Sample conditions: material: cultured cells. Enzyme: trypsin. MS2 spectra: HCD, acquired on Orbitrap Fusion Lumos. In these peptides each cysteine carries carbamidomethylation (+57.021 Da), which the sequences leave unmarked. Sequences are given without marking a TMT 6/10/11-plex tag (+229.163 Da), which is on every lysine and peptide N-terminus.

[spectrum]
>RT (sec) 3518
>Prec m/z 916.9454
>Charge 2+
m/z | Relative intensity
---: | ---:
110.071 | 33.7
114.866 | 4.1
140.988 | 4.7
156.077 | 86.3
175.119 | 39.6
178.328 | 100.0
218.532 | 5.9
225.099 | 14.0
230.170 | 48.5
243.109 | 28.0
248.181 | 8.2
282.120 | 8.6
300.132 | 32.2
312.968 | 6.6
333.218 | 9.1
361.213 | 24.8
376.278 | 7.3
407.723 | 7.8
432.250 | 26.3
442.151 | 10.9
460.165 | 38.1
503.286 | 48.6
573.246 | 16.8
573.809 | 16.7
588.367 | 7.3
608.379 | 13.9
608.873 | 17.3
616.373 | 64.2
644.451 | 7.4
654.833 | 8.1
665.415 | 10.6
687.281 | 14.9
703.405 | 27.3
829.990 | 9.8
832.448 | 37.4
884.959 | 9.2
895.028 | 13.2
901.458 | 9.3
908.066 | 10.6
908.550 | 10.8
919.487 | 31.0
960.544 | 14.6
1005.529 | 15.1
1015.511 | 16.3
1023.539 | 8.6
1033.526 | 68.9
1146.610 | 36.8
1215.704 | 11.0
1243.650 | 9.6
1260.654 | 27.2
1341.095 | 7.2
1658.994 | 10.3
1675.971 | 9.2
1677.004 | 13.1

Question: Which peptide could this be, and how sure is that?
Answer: MAAISESNINLCGSH - 0.99

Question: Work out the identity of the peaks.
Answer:
156.077 y1
1033.526 b8
616.373 b4
503.286 b3
230.170 cleaved tag
460.165 y4
832.448 b6
1146.610 b9
110.071 H immonium
300.132 y3
919.487 b7
243.109 y2
703.405 b5
1260.654 b10
432.250 b2
361.213 b1
573.246 y5
1015.511 b8-H2O
1005.529 a8
225.099 y2-H2O
442.151 y4-H2O
333.218 a1
282.120 y3-H2O

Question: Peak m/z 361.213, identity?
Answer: m/z 361.213 is assigned as b1, that is, the first residue (M), charge 1+.

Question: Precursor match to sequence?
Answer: With a calculated m/z of 916.9453, the error comes to +0.2 ppm.

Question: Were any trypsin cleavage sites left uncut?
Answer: There are none.